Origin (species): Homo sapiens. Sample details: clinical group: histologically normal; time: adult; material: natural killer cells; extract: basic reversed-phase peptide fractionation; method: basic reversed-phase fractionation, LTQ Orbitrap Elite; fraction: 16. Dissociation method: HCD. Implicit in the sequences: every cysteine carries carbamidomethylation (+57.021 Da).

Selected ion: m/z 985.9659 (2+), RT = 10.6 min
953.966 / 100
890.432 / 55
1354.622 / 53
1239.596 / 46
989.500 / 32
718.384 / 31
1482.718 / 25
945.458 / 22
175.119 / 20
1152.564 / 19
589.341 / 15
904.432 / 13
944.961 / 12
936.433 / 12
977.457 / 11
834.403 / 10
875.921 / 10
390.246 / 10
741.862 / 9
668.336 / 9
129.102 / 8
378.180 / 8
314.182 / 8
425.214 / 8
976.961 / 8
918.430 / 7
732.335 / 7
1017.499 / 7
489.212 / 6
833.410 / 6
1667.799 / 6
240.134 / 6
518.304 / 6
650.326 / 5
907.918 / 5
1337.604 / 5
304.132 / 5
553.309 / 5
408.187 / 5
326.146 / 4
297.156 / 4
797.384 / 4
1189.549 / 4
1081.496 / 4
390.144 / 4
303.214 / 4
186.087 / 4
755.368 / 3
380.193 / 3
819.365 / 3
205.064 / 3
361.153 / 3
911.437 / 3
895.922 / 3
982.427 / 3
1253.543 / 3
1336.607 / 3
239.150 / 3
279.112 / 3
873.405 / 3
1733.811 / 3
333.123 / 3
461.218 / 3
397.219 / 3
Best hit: VGM(ox)GQKDSYVGDEAQSKR (99%)
Formula: C80H131N25O31S
Calculated monoisotopic mass: 1969.9164 Da
Intensity explained: 89%
Measured neutral mass: 1969.917 Da
Explained peaks:
129.102: a2
175.119: y1
186.087: internal-GQ
205.064: internal-GM(ox)
240.134: b3-CH4SO
297.156: b4-CH4SO
303.214: y2
304.132: b3
314.182: internal-GQK
333.123: internal-M(ox)GQ
361.153: b4
390.144: internal-GM(ox)GQ
390.246: y3
425.214: b5-CH4SO
461.218: a5
489.212: b5
518.304: y4
553.309: b6-CH4SO
589.341: y5
668.336: b7-CH4SO
718.384: y6
732.335: b7
741.862: y13 2+
755.368: b8-CH4SO
797.384: y14-NH3 2+
819.365: b8
833.410: y7
834.403: y15 2+
873.405: y8-NH3
875.921: y16-CH4SO 2+
890.432: y8
904.432: y17-CH4SO 2+
907.918: y16 2+
918.430: b9-CH4SO
936.433: y17 2+
953.966: precursor-CH4SO 2+
976.961: precursor-H2O 2+
977.457: precursor-NH3 2+
982.427: b9
989.500: y9
1017.499: b10-CH4SO
1081.496: b10
1152.564: y10
1189.549: b12-CH4SO
1239.596: y11
1253.543: b12
1336.607: y12-H2O
1337.604: y12-NH3
1354.622: y12
1482.718: y13
1667.799: y15